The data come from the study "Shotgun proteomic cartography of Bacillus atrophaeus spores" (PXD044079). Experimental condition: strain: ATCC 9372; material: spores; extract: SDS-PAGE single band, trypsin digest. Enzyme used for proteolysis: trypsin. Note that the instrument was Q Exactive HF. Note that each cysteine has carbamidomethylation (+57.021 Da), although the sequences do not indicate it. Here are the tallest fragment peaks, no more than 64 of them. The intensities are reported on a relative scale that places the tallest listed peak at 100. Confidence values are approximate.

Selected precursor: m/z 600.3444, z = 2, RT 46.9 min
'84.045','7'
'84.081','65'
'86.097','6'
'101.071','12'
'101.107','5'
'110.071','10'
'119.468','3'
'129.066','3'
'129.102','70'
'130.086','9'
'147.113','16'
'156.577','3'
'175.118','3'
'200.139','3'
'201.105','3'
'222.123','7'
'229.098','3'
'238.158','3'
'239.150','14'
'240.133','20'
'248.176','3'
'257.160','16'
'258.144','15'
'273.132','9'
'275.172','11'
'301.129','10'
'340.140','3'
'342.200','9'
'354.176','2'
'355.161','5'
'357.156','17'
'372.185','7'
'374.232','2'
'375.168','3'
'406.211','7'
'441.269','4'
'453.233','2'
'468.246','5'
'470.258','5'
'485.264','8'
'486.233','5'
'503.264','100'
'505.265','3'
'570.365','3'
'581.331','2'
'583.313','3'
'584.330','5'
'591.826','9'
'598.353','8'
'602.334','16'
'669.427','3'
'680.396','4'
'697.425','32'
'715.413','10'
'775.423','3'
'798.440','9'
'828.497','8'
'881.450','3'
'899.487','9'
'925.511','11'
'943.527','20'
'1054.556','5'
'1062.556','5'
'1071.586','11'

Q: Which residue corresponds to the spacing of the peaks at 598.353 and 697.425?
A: It works out to 99.072, which fits valine (V) (residue mass 99.068).

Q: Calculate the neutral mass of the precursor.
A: It is 1198.674 Da, since (m/z − 1.00728) × 2 gives that value.

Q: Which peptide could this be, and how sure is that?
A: KQDIIVPMQK
Probability correct: 99%

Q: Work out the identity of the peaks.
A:
| m/z | ion |
|---|---|
| 84.045 | imm. Q-NH3 |
| 84.081 | imm. K-NH3 |
| 86.097 | imm. L/I |
| 101.071 | imm. Q |
| 101.107 | a1 |
| 129.102 | y1-H2O |
| 130.086 | y1-NH3 |
| 147.113 | y1 |
| 201.105 | internal PM-CO |
| 229.098 | internal PM |
| 239.150 | b2-H2O |
| 240.133 | b2-NH3 |
| 257.160 | b2 |
| 258.144 | y2-NH3 |
| 275.172 | y2 |
| 342.200 | internal DII |
| 354.176 | b3-H2O |
| 355.161 | b3-NH3 |
| 357.156 | internal PMQ |
| 372.185 | b3 |
| 406.211 | y3 |
| 441.269 | internal DIIV |
| 468.246 | b4-NH3 |
| 470.258 | internal QDII |
| 485.264 | b4 |
| 486.233 | y4-NH3 |
| 503.264 | y4 |
| 581.331 | b5-NH3 |
| 591.826 | precursor-NH3^2 |
| 598.353 | b5 |
| 602.334 | y5 |
| 669.427 | a6 |
| 680.396 | b6-NH3 |
| 697.425 | b6 |
| 715.413 | y6 |
| 828.497 | y7 |
| 925.511 | b8 |
| 943.527 | y8 |
| 1054.556 | y9-NH3 |
| 1071.586 | y9 |

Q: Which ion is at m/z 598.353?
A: For m/z 598.353, the assignment is b5: the first 5 residues (KQDII), charge 1+.

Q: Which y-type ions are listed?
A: y1, y2, y3, y4, y5, y6, y7, y8 and y9.